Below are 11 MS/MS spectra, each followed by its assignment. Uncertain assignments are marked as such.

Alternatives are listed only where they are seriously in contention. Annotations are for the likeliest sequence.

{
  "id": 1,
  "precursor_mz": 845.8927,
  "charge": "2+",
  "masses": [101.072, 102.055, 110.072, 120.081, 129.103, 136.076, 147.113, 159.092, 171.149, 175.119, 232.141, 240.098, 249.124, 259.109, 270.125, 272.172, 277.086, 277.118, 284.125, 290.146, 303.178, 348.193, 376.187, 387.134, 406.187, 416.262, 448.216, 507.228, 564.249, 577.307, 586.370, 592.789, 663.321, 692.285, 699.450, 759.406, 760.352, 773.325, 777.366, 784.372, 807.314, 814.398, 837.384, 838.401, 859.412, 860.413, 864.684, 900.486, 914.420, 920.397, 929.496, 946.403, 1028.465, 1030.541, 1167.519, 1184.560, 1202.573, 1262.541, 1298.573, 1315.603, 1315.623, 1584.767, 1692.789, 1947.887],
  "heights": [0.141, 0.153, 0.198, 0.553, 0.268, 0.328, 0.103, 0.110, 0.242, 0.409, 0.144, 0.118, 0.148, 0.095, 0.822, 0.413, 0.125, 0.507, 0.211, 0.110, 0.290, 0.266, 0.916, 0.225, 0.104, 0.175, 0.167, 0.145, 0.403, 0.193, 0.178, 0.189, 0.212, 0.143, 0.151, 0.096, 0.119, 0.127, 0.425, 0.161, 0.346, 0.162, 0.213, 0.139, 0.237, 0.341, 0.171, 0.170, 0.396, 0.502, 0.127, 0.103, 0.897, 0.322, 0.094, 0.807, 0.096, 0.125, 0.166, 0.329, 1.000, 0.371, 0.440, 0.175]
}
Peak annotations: 102.055: a1, 110.072: immonium H, 120.081: immonium F, 136.076: immonium Y, 175.119: y1, 249.124: a2, 259.109: b2-H2O, 272.172: y2, 277.118: b2, 348.193: a3, 376.187: b3, 507.228: b4, 564.249: b5, 663.321: b6, 777.366: b7, 837.384: precursor-NH3^2, 914.420: b8, 1028.465: b9, 1184.560: y10, 1298.573: y11-NH3, 1315.603: y11
Putative IDs:
* [Formyl]-TFVMGVNHNNYNPR | 0.85
* another sequence or form | 0.15
Formula: C73H107N23O22S; Matched intensity: 45%; Species: Trypanosoma brucei

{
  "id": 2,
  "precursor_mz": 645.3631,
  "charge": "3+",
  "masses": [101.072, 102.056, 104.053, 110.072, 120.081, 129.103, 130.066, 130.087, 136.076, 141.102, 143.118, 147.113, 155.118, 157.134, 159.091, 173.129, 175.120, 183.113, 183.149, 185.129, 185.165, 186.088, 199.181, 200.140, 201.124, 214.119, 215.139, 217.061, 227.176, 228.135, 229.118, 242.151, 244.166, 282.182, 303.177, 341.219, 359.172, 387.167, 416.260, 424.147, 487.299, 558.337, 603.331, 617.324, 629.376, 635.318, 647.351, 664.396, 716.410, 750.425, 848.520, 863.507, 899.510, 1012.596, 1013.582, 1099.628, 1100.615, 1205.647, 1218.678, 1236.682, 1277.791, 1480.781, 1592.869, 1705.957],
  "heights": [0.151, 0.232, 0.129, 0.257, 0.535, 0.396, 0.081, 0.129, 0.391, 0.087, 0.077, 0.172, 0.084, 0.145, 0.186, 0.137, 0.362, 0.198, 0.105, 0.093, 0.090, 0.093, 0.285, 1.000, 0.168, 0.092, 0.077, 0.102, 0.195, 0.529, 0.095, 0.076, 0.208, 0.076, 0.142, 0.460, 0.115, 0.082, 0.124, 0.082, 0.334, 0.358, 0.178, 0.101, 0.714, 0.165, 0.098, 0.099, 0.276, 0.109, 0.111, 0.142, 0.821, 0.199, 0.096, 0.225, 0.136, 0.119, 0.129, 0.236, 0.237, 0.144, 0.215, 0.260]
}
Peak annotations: 110.072: immonium H, 157.134: int AL-CO, 159.091: immonium W, 173.129: int SI-CO, 175.120: y1, 183.113: int SI-H2O, 185.129: int AL, 199.181: int LI-CO, 200.140: a2, 201.124: int SI, 214.119: int GGV, 227.176: int LI, 228.135: b2, 242.151: int VAA, 303.177: y3, 341.219: b3, 416.260: y4, 487.299: y5, 558.337: y6, 603.331: b12^2, 629.376: y7, 647.351: y15^2, 899.510: y11, 1012.596: y12, 1099.628: y13, 1205.647: b12, 1218.678: y14-H2O, 1236.682: y14, 1592.869: y17, 1705.957: y18
Putative IDs:
* NLILWGHSIGGGVAAALAGR picked at isotope +1 | 0.99
Formula: C87H141N27O23; Matched intensity: 62%; Species: Trypanosoma brucei

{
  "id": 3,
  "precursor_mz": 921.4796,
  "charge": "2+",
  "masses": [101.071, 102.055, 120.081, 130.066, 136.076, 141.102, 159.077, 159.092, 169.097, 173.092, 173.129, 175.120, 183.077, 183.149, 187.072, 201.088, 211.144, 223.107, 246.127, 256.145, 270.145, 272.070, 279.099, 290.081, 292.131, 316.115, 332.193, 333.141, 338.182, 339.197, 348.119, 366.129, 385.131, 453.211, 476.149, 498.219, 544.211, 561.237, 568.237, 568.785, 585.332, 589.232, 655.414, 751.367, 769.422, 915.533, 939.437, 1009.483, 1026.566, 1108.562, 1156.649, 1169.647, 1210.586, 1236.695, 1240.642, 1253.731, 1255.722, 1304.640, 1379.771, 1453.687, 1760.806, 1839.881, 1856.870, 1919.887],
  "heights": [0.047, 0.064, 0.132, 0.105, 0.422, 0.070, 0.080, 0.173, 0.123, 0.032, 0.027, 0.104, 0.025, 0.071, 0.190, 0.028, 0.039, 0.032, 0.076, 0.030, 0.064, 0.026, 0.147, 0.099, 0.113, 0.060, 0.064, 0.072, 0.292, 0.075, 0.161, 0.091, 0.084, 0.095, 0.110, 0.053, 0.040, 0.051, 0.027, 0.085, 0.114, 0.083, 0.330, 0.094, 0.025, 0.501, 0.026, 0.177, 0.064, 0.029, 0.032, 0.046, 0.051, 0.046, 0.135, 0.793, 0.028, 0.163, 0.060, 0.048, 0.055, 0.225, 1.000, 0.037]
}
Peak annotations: 101.071: immonium Q, 102.055: immonium E, 136.076: immonium Y, 159.077: a2, 187.072: b2, 316.115: b3, 332.193: y3, 476.149: b4, 561.237: a5, 589.232: b5, 655.414: y6, 915.533: y8, 1026.566: y9-NH3, 1236.695: y11-NH3, 1253.731: y11
Putative IDs:
* GEEC[Carbamidomethyl]IPLQPYPLLNAK | 0.85
* another sequence or form | 0.15
Formula: C83H132N20O25S; Matched intensity: 37%; Species: Trypanosoma brucei

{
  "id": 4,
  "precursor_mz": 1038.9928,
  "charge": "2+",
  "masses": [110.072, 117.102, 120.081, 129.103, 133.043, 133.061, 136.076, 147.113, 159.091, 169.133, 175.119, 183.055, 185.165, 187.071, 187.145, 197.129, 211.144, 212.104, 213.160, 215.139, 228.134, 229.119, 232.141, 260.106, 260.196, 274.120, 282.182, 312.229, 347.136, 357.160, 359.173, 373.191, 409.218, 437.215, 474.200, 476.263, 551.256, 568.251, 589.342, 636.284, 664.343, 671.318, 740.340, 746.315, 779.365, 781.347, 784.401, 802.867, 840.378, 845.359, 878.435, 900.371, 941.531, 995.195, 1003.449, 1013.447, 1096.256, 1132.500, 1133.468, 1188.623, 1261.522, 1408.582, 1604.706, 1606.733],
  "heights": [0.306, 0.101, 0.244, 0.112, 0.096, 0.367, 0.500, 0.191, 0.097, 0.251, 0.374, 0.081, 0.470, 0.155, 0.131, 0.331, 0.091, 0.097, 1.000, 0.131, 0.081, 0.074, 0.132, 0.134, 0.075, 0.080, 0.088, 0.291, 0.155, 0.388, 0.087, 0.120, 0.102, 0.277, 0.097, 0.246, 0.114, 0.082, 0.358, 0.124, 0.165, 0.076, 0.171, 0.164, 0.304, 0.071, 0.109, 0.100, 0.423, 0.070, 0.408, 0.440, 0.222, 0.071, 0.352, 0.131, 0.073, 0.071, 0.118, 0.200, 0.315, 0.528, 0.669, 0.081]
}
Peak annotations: 120.081: immonium F, 133.043: immonium C(cam), 136.076: immonium Y, 169.133: int PV-CO, 175.119: y1, 185.165: a2, 197.129: int PV, 213.160: b2, 232.141: y2, 260.106: int VC[Carbamidomethyl], 312.229: b3, 357.160: int VC[Carbamidomethyl]P, 359.173: int VVC[Carbamidomethyl], 476.263: y4, 802.867: y13^2, 840.378: y7, 1003.449: y8, 1132.500: y9, 1261.522: y10, 1604.706: y13
Putative IDs:
* LVVC[Carbamidomethyl]PVFEEYGFC[Carbamidomethyl]PFGR picked at isotope +1 | 0.99
Formula: C97H138N22O25S2; Matched intensity: 48%; Species: Trypanosoma brucei

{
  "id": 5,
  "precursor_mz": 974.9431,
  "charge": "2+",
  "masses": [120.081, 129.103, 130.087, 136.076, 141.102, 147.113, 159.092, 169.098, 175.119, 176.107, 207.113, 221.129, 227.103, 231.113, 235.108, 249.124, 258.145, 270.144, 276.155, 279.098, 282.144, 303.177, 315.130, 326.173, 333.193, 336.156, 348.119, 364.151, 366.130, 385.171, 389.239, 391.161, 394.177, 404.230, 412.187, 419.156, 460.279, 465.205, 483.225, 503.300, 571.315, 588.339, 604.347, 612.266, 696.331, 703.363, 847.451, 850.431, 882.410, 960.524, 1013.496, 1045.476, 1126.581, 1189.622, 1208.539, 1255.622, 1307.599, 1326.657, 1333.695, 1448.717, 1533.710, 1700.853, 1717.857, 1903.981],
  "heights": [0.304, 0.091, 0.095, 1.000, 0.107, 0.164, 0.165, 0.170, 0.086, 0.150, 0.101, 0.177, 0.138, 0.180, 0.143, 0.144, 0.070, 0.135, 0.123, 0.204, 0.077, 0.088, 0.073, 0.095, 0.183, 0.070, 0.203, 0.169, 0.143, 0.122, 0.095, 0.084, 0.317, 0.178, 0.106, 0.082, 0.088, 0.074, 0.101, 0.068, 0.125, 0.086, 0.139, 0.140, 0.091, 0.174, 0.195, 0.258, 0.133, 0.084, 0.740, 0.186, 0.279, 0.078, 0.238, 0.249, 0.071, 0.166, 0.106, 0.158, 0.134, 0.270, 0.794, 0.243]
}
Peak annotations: 136.076: immonium Y, 159.092: immonium W, 175.119: y1, 282.144: b3-H2O, 303.177: y2, 326.173: int LDP, 696.331: y5, 882.410: y6, 1045.476: y7, 1208.539: y8, 1307.599: y9, 1533.710: y11
Putative IDs:
* EGLDPEVYYWYTEQR picked at isotope +1 | 0.99
Formula: C90H122N20O29; Matched intensity: 21%; Species: Trypanosoma brucei

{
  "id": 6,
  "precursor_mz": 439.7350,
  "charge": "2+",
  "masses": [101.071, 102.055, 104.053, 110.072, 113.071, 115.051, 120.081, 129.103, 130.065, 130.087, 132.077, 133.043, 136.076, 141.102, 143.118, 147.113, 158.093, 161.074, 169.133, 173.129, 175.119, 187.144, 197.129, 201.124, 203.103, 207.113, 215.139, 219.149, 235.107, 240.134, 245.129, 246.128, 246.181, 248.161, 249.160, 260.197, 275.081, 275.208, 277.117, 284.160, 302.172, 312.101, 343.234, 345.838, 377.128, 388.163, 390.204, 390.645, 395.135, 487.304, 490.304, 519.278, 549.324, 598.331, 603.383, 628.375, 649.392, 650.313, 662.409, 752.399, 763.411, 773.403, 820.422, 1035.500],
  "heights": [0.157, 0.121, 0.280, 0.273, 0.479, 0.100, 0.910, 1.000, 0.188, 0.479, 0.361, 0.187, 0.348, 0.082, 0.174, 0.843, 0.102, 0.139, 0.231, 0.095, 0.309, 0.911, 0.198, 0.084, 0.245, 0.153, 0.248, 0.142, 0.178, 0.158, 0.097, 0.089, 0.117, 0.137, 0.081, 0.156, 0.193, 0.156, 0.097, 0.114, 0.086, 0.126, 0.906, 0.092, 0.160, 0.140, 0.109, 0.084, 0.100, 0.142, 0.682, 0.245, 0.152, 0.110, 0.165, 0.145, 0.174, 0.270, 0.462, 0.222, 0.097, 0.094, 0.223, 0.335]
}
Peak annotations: 120.081: immonium F, 129.103: y1-H2O, 130.087: y1-NH3, 133.043: immonium C(cam), 147.113: y1, 246.181: y2, 275.081: b2, 343.234: y3, 388.163: b3, 490.304: y4, 603.383: y5, 763.411: y6
Putative IDs:
* NC[Carbamidomethyl]LFPVK picked at isotope +1 | 0.99
Formula: C40H64N10O10S; Matched intensity: 36%; Species: Trypanosoma brucei

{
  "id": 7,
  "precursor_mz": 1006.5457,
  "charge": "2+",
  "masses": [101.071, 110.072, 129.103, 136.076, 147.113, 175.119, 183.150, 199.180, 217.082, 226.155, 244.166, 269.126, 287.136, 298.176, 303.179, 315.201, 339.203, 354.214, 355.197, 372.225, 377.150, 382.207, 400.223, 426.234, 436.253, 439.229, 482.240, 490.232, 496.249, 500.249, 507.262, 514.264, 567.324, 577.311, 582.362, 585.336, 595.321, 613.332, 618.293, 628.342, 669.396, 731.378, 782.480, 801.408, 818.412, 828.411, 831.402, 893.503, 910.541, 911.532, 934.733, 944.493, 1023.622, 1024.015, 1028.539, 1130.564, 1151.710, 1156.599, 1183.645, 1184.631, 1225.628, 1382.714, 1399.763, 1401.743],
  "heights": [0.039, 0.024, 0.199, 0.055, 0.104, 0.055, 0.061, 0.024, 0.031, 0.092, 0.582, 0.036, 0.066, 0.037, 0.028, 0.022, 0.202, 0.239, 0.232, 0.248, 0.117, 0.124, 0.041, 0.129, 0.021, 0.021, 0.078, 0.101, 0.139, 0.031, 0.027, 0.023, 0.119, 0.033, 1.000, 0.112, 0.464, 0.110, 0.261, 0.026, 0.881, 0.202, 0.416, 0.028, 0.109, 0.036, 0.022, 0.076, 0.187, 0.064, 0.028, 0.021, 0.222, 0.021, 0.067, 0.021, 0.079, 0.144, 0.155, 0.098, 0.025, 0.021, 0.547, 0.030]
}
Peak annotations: 101.071: a2, 129.103: y1-H2O, 147.113: y1, 226.155: y2-H2O, 244.166: y2, 269.126: b4-H2O, 287.136: b4, 298.176: int LSP, 339.203: int PIQ, 354.214: y3-H2O, 355.197: y3-NH3, 372.225: y3, 377.150: int PC[Trioxidation]K, 382.207: b5-H2O, 400.223: b5, 426.234: int QLSP, 439.229: b6-H2O, 490.232: int PC[Trioxidation]KL, 496.249: b7-H2O, 514.264: b7, 582.362: y5, 585.336: a8, 595.321: b8-H2O, 613.332: b8, 618.293: int PC[Trioxidation]KLQ, 669.396: y6, 731.378: int PC[Trioxidation]KLQL, 782.480: y7, 893.503: y8-NH3, 910.541: y8, 1023.622: y9, 1151.710: y10, 1399.763: y12
Putative IDs:
* AGGTIGGVPC[Trioxidation]KLQLSPIQPK | 0.35
* another sequence or form | 0.65

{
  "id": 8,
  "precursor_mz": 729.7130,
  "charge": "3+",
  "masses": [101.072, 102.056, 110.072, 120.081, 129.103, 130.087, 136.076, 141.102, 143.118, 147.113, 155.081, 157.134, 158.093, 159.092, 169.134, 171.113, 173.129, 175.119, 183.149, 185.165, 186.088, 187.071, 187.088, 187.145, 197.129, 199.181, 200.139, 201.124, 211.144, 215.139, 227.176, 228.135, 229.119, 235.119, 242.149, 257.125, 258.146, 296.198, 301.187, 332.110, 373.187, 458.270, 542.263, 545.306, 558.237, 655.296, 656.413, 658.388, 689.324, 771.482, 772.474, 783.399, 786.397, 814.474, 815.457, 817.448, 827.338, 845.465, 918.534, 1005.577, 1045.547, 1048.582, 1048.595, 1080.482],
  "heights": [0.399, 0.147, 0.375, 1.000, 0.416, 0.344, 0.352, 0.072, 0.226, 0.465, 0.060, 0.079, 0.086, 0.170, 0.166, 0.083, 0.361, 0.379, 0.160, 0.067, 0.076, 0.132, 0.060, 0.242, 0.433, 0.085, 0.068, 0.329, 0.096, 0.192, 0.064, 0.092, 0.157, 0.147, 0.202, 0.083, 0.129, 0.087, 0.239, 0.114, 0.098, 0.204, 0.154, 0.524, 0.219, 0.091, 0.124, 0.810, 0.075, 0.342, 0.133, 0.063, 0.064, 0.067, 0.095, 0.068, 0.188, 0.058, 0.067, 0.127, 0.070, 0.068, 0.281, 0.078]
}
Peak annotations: 102.056: immonium E, 120.081: immonium F, 143.118: a2, 158.093: y1-NH3, 171.113: b2, 175.119: y1, 458.270: y4, 545.306: y5, 658.388: y6, 771.482: y7, 918.534: y8, 1005.577: y9
Putative IDs:
* GIPVEEGGEELASFIISPVSR picked at isotope +1 | 0.90
Formula: C97H156N24O33; Matched intensity: 32%; Species: Trypanosoma brucei

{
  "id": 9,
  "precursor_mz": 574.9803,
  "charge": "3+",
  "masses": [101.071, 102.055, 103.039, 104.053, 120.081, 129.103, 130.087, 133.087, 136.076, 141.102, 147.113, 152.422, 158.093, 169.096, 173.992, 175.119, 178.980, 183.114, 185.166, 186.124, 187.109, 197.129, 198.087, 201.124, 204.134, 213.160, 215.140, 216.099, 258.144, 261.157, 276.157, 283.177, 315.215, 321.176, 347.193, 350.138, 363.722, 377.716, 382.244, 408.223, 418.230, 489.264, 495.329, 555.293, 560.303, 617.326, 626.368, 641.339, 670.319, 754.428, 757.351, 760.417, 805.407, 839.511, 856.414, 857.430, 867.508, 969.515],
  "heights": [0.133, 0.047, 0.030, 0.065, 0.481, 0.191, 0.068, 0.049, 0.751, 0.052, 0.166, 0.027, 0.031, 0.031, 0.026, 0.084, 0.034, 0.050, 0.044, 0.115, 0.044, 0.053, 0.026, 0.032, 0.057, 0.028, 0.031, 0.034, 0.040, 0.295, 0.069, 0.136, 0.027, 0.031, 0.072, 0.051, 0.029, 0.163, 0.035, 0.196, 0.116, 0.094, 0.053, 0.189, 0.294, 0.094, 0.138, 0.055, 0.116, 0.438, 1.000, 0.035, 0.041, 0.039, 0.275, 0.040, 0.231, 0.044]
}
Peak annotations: 101.071: immonium Q, 104.053: immonium M, 120.081: immonium F, 129.103: y1-H2O, 130.087: y1-NH3, 147.113: y1, 185.166: int LV-CO, 186.124: y2-H2O, 187.109: y2-NH3, 204.134: y2, 213.160: int LV, 261.157: y3, 283.177: int PK[Carbamidomethyl], 377.716: b6^2, 382.244: int PK[Carbamidomethyl]V, 408.223: y4, 495.329: b4, 555.293: y5, 626.368: b5, 670.319: y6, 754.428: b6, 757.351: y7, 839.511: a7, 856.414: y8, 867.508: b7, 969.515: y9
Putative IDs:
* IPK[Carbamidomethyl]VMQLVSDFFGGK | 0.35
* [Carbamidomethyl]-IPKVMQLVSDFFGGK | 0.35
* another sequence or form | 0.30
The doubt is over which residue is modified.

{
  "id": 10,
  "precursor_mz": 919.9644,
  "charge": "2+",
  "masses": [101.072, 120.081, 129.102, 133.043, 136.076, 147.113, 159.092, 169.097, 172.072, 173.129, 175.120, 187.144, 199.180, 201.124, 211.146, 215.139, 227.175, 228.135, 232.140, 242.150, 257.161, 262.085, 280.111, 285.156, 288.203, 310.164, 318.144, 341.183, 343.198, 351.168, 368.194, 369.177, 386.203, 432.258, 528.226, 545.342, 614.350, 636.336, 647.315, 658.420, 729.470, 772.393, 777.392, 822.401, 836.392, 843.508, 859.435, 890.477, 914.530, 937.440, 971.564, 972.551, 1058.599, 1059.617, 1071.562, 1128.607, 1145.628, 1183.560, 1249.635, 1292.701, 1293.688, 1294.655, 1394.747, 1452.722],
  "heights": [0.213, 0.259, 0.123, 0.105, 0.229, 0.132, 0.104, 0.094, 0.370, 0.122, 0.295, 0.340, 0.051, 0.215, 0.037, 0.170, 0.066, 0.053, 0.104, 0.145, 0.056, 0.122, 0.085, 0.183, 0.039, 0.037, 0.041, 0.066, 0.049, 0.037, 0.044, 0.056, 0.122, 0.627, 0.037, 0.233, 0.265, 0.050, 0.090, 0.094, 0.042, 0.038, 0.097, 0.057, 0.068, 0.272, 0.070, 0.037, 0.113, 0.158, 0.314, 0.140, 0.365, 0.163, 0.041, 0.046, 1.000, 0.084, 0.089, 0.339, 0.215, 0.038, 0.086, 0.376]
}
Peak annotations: 120.081: immonium F, 133.043: immonium C(cam), 172.072: b2, 173.129: int SL-CO, 175.120: y1, 187.144: int LT-CO, 199.180: int LI-CO, 201.124: int SL, 215.139: int LT, 227.175: int LI, 228.135: int NL, 257.161: a3, 262.085: int TC[Carbamidomethyl], 285.156: b3, 288.203: y2, 368.194: b4-H2O, 369.177: b4-NH3, 386.203: b4, 432.258: y4, 528.226: b5-H2O, 545.342: y5, 658.420: y6, 729.470: y7, 777.392: y15^2, 843.508: y8, 914.530: y9, 971.564: y10, 1058.599: y11, 1128.607: y12-NH3, 1145.628: y12, 1292.701: y13, 1452.722: y14
Putative IDs:
* GNLTC[Carbamidomethyl]FSSGANALIGSLR picked at isotope +1 | 0.99
Formula: C77H128N24O26S; Matched intensity: 68%; Species: Trypanosoma brucei

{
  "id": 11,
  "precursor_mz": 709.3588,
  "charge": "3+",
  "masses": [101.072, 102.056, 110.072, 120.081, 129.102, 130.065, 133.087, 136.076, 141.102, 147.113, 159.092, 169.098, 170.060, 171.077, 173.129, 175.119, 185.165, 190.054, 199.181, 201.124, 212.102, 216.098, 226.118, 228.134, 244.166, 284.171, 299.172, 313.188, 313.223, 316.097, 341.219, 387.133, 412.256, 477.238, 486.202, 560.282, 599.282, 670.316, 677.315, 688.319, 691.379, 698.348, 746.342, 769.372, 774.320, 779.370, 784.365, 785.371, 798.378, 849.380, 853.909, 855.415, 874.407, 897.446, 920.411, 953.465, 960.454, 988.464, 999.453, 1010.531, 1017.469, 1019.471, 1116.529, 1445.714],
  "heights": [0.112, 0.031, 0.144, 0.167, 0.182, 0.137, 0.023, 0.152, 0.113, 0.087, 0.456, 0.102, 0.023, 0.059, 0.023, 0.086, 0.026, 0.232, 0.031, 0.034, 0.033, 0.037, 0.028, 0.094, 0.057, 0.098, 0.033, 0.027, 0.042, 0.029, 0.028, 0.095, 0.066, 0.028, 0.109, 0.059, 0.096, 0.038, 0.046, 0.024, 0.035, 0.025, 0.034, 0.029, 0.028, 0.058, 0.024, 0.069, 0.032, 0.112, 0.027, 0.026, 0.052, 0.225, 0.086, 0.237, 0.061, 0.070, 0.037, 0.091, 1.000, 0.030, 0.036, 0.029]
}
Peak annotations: no ion series assigned
Putative IDs: no reliable match

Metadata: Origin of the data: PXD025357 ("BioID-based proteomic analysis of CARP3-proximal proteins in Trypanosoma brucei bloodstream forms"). Sample species: Trypanosoma brucei. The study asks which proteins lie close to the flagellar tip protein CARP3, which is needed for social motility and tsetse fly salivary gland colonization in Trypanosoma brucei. Digest: trypsin. Analysis was carried out on Q Exactive. Fragment m/z values are singly charged equivalents where a charge could be assigned, and as recorded otherwise.